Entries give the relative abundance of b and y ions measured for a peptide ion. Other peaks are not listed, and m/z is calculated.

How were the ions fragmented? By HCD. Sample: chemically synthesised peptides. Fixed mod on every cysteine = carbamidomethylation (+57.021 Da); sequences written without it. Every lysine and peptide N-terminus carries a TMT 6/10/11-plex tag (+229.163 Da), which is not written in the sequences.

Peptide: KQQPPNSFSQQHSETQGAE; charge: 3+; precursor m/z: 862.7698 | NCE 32
* 422.276  999 b3²⁺
* 843.545  470 b3
* 864.975  470 b11²⁺
* 800.946  320 b10²⁺
* 619.867  220 b7²⁺
* 470.803  190 b4²⁺
* 148.060  180 y1
* 693.401  150 b8²⁺
* 736.917  140 b9²⁺
* 576.351  130 b6²⁺
* 358.247  110 b2²⁺
* 715.487  110 b2
* 933.505  110 b12²⁺
* 858.359  100 y8
* 872.382  90 y16²⁺
* 1041.542  80 b14²⁺
* 404.178  70 y4
* 505.225  70 y5
* 587.428  70 b1

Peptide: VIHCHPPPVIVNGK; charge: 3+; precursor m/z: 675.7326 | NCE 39
* 526.837  999 y8²⁺
* 547.340  653 y3
* 579.382  628 b3
* 739.412  602 b4
* 646.409  563 y4
* 442.323  525 b2
* 955.614  500 y7
* 876.471  461 b5
* 759.493  371 y5
* 329.239  333 b1
* 433.297  320 y2
* 1052.667  320 y8
* 376.276  282 y1
* 575.363  243 y9²⁺
* 438.739  179 b5²⁺
* 370.210  128 b4²⁺
* 1149.719  128 y9
* 487.266  115 b6²⁺
* 858.561  115 y6

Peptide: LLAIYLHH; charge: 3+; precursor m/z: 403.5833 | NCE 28
* 527.375  999 b3
* 456.338  390 b2
* 569.283  340 y4
* 640.460  230 b4
* 156.077  200 y1
* 136.078  190 Y immonium
* 343.254  140 b1
* 406.220  130 y3
* 293.136  120 y2
* 285.145  60 y4²⁺
* 682.367  50 y5
* 803.523  30 b5
* 341.687  10 y5²⁺

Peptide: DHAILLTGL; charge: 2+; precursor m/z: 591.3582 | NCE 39
* 553.293  999 b3
* 333.692  879 b4²⁺
* 666.377  679 b4
* 390.234  310 b5²⁺
* 482.256  300 b2
* 779.461  300 b5
* 189.123  140 y2
* 345.197  100 b1
* 290.171  90 y3
* 132.102  80 y1
* 892.545  30 b6
* 525.811  20 b8²⁺

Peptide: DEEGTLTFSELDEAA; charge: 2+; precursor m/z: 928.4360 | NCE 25
* 874.436  999 b6
* 975.483  898 b7
* 1122.552  763 b8
* 1338.626  528 b10
* 761.352  348 b5
* 1209.584  258 b9
* 603.282  180 b3
* 1451.710  168 b11
* 660.304  112 b4
* 161.092  101 y2
* 1566.737  101 b12
* 474.240  90 b2
* 518.246  90 y5
* 734.320  79 y7
* 647.288  56 y6
* 290.135  45 y3
* 405.162  45 y4

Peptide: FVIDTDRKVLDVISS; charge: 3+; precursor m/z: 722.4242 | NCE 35
* 704.418  999 b4
* 731.427  861 y11²⁺
* 881.019  517 b11²⁺
* 623.390  448 y9²⁺
* 193.082  310 y2
* 377.239  276 b1
* 476.307  241 b2
* 930.553  207 b12²⁺
* 920.493  172 b6
* 589.391  103 b3
* 717.429  103 b8²⁺
* 895.017  103 y14²⁺
* 987.095  103 b13²⁺
* 106.050  69 y1
* 538.801  69 b7²⁺
* 766.964  69 b9²⁺
* 845.483  69 y13²⁺